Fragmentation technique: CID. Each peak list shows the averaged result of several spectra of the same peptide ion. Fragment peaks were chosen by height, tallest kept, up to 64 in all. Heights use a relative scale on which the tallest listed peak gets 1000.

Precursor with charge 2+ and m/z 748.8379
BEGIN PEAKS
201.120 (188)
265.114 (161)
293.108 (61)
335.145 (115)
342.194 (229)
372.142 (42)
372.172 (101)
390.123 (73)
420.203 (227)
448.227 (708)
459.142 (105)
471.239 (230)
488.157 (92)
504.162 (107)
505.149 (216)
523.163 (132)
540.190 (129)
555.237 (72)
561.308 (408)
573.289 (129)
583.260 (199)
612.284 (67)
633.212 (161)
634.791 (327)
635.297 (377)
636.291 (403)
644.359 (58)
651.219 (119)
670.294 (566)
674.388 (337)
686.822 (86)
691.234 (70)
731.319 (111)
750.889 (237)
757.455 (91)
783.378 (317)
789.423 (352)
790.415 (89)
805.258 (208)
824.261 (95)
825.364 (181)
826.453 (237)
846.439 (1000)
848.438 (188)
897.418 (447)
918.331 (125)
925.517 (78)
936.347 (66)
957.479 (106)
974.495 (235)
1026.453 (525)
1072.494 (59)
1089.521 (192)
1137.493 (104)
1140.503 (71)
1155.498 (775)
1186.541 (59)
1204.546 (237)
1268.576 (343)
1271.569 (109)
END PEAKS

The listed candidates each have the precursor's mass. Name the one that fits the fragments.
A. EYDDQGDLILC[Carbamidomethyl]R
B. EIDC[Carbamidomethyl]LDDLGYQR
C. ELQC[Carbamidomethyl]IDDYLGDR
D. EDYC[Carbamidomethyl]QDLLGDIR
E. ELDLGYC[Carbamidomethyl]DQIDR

EYDDQGDLILC[Carbamidomethyl]R, choice A. Number of matched b and y ions: 13 for A, 0 for B, 0 for C, 1 for D and 2 for E.

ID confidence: very high, 99%
Fragment assignments:
265.11	a2
293.11	b2
335.15	y2
342.19	internal-DLI
390.12	b3-18
448.23	y3
505.15	b4-18
523.16	b4
561.31	y4
633.21	b5-18
651.22	b5
674.39	y5
789.42	y6
790.42	y6 M+1
805.26	b7-18
846.44	y7
918.33	b8-18
936.35	b8
957.48	y8-17
974.50	y8
1072.49	y9-17
1089.52	y9
1186.54	y10-18
1204.55	y10